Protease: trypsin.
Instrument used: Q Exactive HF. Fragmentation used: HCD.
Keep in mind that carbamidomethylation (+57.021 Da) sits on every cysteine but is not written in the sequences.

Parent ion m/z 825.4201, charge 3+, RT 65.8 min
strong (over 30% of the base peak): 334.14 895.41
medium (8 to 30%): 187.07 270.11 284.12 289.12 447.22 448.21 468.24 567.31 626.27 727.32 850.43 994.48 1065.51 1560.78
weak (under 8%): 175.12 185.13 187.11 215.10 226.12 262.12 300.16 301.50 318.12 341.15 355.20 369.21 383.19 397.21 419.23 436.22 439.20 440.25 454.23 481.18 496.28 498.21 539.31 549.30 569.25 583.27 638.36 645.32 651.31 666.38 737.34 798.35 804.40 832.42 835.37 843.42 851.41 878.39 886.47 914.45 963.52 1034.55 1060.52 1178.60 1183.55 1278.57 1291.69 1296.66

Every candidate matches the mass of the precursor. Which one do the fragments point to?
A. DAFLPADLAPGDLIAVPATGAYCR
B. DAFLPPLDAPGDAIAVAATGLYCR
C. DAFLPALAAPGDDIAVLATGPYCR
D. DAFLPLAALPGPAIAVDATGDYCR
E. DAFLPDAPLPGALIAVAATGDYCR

Result: A, DAFLPADLAPGDLIAVPATGAYCR. Matches among the b and y ions: 20 for A, 5 for B, 5 for C, 5 for D and 5 for E.

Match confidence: very strong
Annotation: 895.41 [y8]; 334.14 [b3]; 1065.51 [y10]; 284.12 [int PAD]; 270.11 [int PGD]; 567.31 [int PGDLIA]; 994.48 [y9]; 187.07 [b2]; 727.32 [y6]; 626.27 [y5]; 1560.78 [y15]; 447.22 [b4]; 448.21 [y8^2+]; 383.19 [int PGDL]; 496.28 [int PGDLI]; 914.45 [b9]; 798.35 [y7]; 397.21 [int LPAD]; 175.12 [y1]; 439.20 [y8-H2O^2+]; 300.16 [int ADL]; 1178.60 [y11]; 369.21 [int VPAT]; 498.21 [y3]; 1296.66 [b13]; 481.18 [y3-NH3]; 843.42 [b8]; 341.15 [int APGD]; 569.25 [y4]; 318.12 [y2-NH3]; 226.12 [int APG]; 185.13 [int LA]; 1291.69 [y12]; 1183.55 [b12]; 419.23 [a4]; 886.47 [a9]